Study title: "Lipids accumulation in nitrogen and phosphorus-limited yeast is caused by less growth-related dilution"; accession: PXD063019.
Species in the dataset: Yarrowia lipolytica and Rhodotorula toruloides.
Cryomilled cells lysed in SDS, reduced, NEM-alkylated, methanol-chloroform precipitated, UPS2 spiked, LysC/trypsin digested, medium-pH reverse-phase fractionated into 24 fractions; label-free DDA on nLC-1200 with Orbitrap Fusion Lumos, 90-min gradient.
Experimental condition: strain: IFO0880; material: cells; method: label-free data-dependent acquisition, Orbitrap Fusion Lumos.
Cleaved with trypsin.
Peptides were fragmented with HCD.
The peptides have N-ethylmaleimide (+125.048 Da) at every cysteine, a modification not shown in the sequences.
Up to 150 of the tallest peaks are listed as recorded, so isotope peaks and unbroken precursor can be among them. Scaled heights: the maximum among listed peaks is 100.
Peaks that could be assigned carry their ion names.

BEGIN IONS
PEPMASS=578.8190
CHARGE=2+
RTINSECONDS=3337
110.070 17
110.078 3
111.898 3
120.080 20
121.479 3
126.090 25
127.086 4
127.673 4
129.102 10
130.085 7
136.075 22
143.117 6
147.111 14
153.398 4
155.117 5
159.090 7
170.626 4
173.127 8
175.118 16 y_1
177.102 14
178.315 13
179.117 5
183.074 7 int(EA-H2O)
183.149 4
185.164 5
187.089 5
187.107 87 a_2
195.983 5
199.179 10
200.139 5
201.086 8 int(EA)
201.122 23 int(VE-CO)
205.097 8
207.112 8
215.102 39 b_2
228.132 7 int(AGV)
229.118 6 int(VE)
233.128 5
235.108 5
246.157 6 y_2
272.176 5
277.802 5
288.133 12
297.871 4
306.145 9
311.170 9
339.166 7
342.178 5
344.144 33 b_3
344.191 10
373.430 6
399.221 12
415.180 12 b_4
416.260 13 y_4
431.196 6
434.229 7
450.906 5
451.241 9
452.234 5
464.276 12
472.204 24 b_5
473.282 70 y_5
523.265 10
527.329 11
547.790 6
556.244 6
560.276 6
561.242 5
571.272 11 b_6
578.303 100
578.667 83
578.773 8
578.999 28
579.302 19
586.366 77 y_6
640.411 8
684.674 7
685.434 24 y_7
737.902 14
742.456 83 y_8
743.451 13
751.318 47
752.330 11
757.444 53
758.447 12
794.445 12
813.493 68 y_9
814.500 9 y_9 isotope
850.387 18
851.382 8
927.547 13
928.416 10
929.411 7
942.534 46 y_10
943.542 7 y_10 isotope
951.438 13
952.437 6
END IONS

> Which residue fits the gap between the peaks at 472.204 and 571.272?
Observed difference: 99.068. Matching residue: valine (V). Residue mass: 99.068.

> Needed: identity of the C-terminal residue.
Arginine, i.e. R.

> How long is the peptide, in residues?
The peptide has 12 residues.

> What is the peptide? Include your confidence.
1. DVEAGVIGGIAR, probability 99%

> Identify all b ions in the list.
b2, b3, b4, b5 and b6.

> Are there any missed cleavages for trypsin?
Missed cleavages: none.

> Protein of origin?
BY PROTMAP: gi|342319140|gb|EGU11091.1| putative Clathrin-coated vesicle protein [Rhodotorula glutinis ATCC 204091] (FGENESH: predicted gene_3.5, A0A0K3C9Z6, Rhodotorula toruloides), residues 176 to 187 (not unique: other genes encoding it, 1).